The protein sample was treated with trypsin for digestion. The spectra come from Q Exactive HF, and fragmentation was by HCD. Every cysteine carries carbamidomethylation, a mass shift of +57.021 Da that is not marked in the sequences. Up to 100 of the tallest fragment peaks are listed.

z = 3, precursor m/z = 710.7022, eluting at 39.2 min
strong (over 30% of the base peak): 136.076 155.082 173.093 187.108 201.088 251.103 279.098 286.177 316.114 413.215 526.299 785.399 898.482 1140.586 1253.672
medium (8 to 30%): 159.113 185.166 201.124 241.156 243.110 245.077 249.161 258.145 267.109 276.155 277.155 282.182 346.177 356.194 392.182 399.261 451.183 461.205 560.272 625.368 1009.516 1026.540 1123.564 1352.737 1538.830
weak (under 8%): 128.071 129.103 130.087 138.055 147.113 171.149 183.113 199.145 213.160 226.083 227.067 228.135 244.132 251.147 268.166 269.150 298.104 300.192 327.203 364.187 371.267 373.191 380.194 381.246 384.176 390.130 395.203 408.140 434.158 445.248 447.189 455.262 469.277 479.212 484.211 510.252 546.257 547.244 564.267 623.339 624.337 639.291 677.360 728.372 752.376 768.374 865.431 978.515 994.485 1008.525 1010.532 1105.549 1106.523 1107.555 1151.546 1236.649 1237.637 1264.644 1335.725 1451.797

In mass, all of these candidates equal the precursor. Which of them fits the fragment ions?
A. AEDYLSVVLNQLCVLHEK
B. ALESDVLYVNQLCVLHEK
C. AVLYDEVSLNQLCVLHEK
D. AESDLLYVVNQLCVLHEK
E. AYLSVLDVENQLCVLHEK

It's A: AEDYLSVVLNQLCVLHEK. Per candidate, the matched b and y ions number 15 for A, 10 for B, 10 for C, 10 for D and 9 for E.

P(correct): 0.99
Peaks accounted for:
- a2, 173.093
- b3, 316.114
- b2, 201.088
- internal-DY-28, 251.103
- y9, 1140.586
- y6, 785.399
- y3, 413.215
- y10, 1253.672
- Y immonium, 136.076
- y7, 898.482
- internal-DY, 279.098
- internal-SV, 187.108
- internal-SVV, 286.177
- y4, 526.299
- y11, 1352.737
- internal-SV-28, 159.113
- internal-ED, 245.077
- internal-LSV-18, 282.182
- y8, 1026.540
- y5, 625.368
- internal-HE, 267.109
- internal-DYL, 392.182
- y2, 276.155
- internal-YL-28, 249.161
- y8-17, 1009.516
- internal-LNQ, 356.194
- y2-18, 258.145
- internal-YLS-18, 346.177
- internal-YL, 277.155
- internal-NQ, 243.110
- y9-17, 1123.564
- internal-VL-28, 185.166
- internal-LS, 201.124
- internal-LSVV, 399.261
- y13, 1538.830
- internal-VV-28, 171.149
- internal-LSV, 300.192
- internal-VV, 199.145
- internal-ED-18, 227.067
- internal-VL, 213.160
- y10-17, 1236.649
- internal-EDY, 408.140
- internal-LHE, 380.194
- b3-18, 298.104
- internal-LN, 228.135
- internal-YLS, 364.187
- internal-DYLS, 479.212
- internal-CVLH, 510.252
- y3-18, 395.203
- internal-LS-18, 183.113
- y12, 1451.797
- internal-SVV-18, 268.166
- internal-VLN, 327.203
- internal-LCV, 373.191
- y8-18, 1008.525
- internal-EDY-18, 390.130
- internal-VLNQ, 455.262
- y1, 147.113
- y6-17, 768.374
- y1-18, 129.103
- y1-17, 130.087
- internal-LNQL, 469.277